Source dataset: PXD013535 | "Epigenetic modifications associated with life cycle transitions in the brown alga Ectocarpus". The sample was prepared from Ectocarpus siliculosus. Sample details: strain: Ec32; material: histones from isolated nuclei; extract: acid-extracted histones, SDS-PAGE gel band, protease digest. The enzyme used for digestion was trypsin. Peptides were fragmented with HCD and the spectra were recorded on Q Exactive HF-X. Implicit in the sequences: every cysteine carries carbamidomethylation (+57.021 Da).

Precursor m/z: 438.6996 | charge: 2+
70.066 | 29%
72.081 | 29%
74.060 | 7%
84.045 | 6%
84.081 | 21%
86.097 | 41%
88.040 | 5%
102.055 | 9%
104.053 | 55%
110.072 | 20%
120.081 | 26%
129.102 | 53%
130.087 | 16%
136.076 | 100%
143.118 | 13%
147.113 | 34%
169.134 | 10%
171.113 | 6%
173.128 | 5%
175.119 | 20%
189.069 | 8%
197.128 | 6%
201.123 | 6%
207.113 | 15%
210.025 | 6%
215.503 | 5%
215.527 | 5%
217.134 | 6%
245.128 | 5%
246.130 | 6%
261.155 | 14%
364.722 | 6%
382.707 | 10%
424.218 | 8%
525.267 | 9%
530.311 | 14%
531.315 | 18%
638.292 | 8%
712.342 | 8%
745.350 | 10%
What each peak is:
74.060 → T immonium
84.081 → K-NH3 immonium
104.053 → M immonium
129.102 → y(1)-H2O
130.087 → y(1)-NH3
136.076 → Y immonium
147.113 → y(1)
189.069 → b(2)
261.155 → y(2)
424.218 → y(3)
525.267 → y(4)
745.350 → y(6)
Rank 1: MGYTYNK
Posterior probability: 0.99
Molecular formula: C39H57N9O12S
Calculated monoisotopic mass: 875.3847 Da
Error: -0.1 ppm
Explained intensity: 50%
Bonds covered: 6 of 6
Protein: Glucose-6-phosphate 1-dehydrogenase (G6PDH, D7FLD0)
Protein's organism: Ectocarpus siliculosus
Observed mass: 875.385 Da